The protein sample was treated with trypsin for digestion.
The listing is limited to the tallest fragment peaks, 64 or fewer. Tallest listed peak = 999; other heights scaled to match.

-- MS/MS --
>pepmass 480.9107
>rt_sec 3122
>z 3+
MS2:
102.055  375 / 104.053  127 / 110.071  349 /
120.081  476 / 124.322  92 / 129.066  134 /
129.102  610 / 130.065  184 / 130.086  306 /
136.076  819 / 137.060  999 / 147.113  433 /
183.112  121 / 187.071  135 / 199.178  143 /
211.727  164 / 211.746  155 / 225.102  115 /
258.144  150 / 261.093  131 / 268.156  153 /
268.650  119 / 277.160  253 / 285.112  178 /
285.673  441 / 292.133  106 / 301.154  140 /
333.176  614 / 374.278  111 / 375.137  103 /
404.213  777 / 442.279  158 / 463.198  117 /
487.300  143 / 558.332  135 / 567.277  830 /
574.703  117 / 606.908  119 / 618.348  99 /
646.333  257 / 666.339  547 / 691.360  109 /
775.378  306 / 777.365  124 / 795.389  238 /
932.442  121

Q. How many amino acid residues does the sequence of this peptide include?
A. The peptide has 12 residues.

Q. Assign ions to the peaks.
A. 102.055 [immonium E] | 104.053 [immonium M] | 129.066 [internal AG] | 129.102 [y1-H2O+] | 130.086 [y1-NH3+] | 136.076 [immonium Y] | 147.113 [y1+] | 187.071 [internal GE] | 258.144 [y2-H2O+] | 333.176 [y3+] | 404.213 [y4+] | 567.277 [y5+] | 646.333 [b5+] | 666.339 [y6+] | 775.378 [b6+] | 795.389 [y7+]

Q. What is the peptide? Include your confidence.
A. KISWMEVYAGEK
ID confidence: confident, 99%